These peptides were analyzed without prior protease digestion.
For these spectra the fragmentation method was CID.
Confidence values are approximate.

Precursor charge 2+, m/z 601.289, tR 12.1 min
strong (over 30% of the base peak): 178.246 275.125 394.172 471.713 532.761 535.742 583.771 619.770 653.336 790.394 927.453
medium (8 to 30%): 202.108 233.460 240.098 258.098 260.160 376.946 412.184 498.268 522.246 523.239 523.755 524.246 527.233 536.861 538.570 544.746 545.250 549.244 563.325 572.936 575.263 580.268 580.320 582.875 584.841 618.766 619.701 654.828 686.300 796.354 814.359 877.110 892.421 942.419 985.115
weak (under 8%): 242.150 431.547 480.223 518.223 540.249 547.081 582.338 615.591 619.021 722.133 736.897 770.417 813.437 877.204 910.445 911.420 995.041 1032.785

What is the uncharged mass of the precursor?
Neutral mass = 2 × (m/z − 1.00728) = 1200.563 Da.

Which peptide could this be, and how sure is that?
{"HHHHHQQQL": "99%"}

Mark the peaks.
242.150 [y2-H2O]; 260.160 [y2]; 275.125 [b2]; 394.172 [b3-H2O]; 412.184 [b3]; 471.713 [b7^2]; 498.268 [y4-H2O]; 524.246 [y8-NH3^2]; 527.233 [b8-NH3^2]; 532.761 [y8^2]; 535.742 [b8^2]; 549.244 [b4]; 653.336 [y5]; 686.300 [b5]; 790.394 [y6]; 796.354 [b6-H2O]; 814.359 [b6]; 927.453 [y7]; 942.419 [b7]

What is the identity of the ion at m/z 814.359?
The signal at m/z 814.359 is annotated b6: the first 6 residues (HHHHHQ), charge 1+.

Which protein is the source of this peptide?
Poly [ADP-ribose] polymerase tankyrase-1 (TNKS, O95271), residues 10 to 18.

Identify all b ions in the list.
b2, b3, b4, b5, b6, b7 and b8.